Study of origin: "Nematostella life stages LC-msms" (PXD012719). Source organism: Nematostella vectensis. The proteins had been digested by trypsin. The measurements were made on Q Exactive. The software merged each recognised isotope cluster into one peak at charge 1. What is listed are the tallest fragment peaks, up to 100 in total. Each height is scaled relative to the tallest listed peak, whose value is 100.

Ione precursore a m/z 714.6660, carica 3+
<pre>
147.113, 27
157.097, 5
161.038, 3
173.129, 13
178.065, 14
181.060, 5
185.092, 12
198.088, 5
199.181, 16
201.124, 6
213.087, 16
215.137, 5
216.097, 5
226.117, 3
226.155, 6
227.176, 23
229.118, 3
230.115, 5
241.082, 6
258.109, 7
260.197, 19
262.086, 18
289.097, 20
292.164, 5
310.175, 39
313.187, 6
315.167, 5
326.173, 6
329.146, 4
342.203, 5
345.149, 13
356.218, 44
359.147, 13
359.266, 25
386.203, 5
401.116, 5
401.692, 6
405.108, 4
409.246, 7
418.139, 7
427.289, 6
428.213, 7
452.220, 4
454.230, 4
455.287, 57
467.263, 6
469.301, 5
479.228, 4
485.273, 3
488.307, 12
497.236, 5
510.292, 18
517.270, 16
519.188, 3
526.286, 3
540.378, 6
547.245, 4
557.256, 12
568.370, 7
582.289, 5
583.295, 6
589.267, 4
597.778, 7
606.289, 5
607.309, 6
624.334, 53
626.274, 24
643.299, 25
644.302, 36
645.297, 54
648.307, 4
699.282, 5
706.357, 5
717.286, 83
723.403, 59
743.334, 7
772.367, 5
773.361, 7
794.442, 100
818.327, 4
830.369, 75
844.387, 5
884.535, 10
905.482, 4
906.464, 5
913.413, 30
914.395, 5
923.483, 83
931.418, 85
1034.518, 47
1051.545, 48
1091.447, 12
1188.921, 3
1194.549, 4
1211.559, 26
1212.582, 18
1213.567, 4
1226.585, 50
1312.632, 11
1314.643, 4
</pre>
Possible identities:
1. SPKDEC[Carbamidomethyl]ITC[Carbamidomethyl]QEAVNTVYK (confidence 99%)
Chemical formula: C89H144N24O33S2
Monoisotopic mass: 2140.9769 Da
Precursor error: -0.3 ppm
Protein's organism: Nematostella vectensis
Neutral mass: 2140.976 Da
Order taken from the database: S1-P2
Fragment ions: y1 at 147.113, y2 at 310.175, y3 at 409.246, y4 at 510.292, y5 at 624.334, y6 at 723.403, y7 at 794.442, y8 at 923.483, y9 at 1051.545, y10(2+) at 606.289, b2 at 185.092, b3 at 313.187, b3(2+) at 157.097, b4 at 428.213, b5 at 557.256, b6 at 717.286, b6(2+) at 359.147, b7 at 830.369, b8 at 931.418, b9 at 1091.447, y2-H2O at 292.164, y5-NH3 at 607.309, y8-NH3 at 906.464, y9-NH3 at 1034.518, y9-H2O(2+) at 517.270, y10-NH3 at 1194.549, y10-NH3(2+) at 597.778, b6-H2O at 699.282, b8-H2O at 913.413, b8-NH3 at 914.395, internal-TV-CO at 173.129, internal-NT-H2O at 198.088, internal-TV at 201.124, internal-IT at 215.137, internal-NT at 216.097, internal-PK at 226.155, internal-QE-CO at 230.115, internal-QE at 258.109, internal-TC[Carbamidomethyl] at 262.086, internal-C[Carbamidomethyl]Q at 289.097, internal-VNT at 315.167, internal-QEA at 329.146, internal-AVNT at 386.203, internal-DEC[Carbamidomethyl] at 405.108, internal-C[Carbamidomethyl]QE at 418.139, internal-TC[Carbamidomethyl]QE at 519.188, internal-PKDEC[Carbamidomethyl]I at 743.334